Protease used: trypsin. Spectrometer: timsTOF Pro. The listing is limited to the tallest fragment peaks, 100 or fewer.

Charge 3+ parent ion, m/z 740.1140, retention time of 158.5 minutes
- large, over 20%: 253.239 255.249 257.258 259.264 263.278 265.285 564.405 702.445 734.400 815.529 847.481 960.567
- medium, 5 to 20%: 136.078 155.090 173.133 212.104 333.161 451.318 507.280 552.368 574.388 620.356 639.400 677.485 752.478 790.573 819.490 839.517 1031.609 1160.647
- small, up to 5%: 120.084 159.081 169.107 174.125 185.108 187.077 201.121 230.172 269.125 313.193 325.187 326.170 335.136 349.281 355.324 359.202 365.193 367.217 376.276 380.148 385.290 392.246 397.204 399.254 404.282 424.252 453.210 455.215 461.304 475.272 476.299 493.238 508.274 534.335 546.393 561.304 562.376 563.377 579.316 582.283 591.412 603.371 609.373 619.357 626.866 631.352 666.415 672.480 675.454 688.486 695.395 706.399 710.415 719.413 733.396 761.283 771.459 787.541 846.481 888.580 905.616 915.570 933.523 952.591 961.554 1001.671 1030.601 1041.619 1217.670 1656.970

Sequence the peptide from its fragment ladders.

Since the precursor at m/z 740.1140 has charge 3+, its neutral mass is 2217.320 Da.

The y series goes from the C-terminus, and its starting value is water plus a proton (19.018):
y1 451.318: +432.300 = K(+304.21)
y2 564.405: +113.087 = L/I
y3 677.485: +113.080 = L/I
y4 790.573: +113.088 = L/I
y6 1001.671: +211.098 = possibly N + P
Taking the last y ion from MH+ leaves 1216.66 = an open gap

b ladder (N-terminus first), start = proton (1.007):
b1 392.246: +391.239 = S with the terminal +304.21
b2 507.280: +115.034 = D
b3 620.356: +113.076 = L/I
b4 734.400: +114.044 = N
b5 847.481: +113.081 = L/I
b6 960.567: +113.086 = L/I
b7 1031.609: +71.042 = A
b8 1160.647: +129.038 = E
b9 1217.670: +57.023 = G

Sequence with mass gaps: (+304.21)-SDLNLLAEG[gap 211.098]LLLK(+304.21). L stands for leucine or isoleucine, which have the same mass.

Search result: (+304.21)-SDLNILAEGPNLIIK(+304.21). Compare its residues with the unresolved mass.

211.098 = PN (calculated 211.096)
Its calculated mass is 2217.323 Da, and the precursor gives 2217.320.

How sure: confident, 99%
Assigned peaks: 269.125 is internal GPN | 325.187 is internal PNL | 392.246 is b1 | 451.318 is y1 | 507.280 is b2 | 546.393 is y2-18 | 564.405 is y2 | 620.356 is b3 | 677.485 is y3 | 734.400 is b4 | 790.573 is y4 | 819.490 is a5 | 847.481 is b5 | 960.567 is b6 | 1001.671 is y6 | 1031.609 is b7 | 1160.647 is b8 | 1217.670 is b9